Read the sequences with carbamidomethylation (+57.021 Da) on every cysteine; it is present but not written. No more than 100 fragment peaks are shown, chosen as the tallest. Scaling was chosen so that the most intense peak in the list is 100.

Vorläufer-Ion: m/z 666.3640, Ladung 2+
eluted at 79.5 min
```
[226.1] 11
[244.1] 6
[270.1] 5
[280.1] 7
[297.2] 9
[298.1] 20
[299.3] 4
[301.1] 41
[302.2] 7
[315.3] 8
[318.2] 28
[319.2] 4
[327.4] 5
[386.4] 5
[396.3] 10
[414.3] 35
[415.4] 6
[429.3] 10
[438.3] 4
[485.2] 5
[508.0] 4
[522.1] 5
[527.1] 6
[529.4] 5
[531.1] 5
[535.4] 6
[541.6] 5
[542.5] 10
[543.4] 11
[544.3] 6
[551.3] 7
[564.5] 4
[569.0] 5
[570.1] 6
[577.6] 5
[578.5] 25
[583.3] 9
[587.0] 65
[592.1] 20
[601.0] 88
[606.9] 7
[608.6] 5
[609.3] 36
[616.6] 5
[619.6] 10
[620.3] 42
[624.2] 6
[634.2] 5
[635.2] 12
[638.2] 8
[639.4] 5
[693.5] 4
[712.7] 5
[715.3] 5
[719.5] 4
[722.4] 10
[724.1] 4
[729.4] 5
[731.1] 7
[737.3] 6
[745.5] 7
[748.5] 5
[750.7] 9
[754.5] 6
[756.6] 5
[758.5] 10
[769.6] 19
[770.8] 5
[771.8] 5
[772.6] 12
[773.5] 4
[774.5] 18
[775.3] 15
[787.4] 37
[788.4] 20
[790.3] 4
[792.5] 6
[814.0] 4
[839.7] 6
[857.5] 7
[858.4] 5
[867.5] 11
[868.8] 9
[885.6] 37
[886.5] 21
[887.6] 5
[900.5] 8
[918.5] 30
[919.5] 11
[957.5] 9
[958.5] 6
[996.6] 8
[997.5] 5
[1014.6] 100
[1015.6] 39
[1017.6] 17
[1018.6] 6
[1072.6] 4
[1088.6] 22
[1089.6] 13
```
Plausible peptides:
1) DKAVKETIEWL - 99%
Modifications: none; Chemical formula: C61H98N14O19; Calculated monoisotopic mass: 1330.7133 Da; Precursor error: +0.1 ppm; Observed mass: 1330.713 Da; Order taken from the database: E6-I8
Annotated peaks:
ion	m/z
y2+	318.2
y6+	790.3
y7+	918.5
y8+	1017.6
y9+	1088.6
y10++	609.3
b2+	244.1
b3+	315.3
b4+	414.3
b5+	542.5
b8+	885.6
b9+	1014.6
b10++	601.0
y3-H2O+	429.3
y4-NH3+	543.4
y7-H2O+	900.5
b2-H2O+	226.1
b3-H2O+	297.2
b3-NH3+	298.1
b4-H2O+	396.3
b7-H2O+	754.5
b8-H2O+	867.5
b9-H2O+	996.6
b4+ 13C	415.4
b8+ 13C	886.5
y7+ 13C	919.5
b9+ 13C	1015.6
y8+ 13C	1018.6
y9+ 13C	1089.6

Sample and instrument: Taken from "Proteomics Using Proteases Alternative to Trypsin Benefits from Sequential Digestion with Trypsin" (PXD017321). Derived from Schizosaccharomyces pombe OY26. Experimental condition: strain: oy26; material: whole cell lysate; extract: in-gel digest with AspN. The proteins had been digested by Asp-N. Instrument: LTQ Orbitrap Elite, CID. Fragment m/z values are accurate only to about 0.5.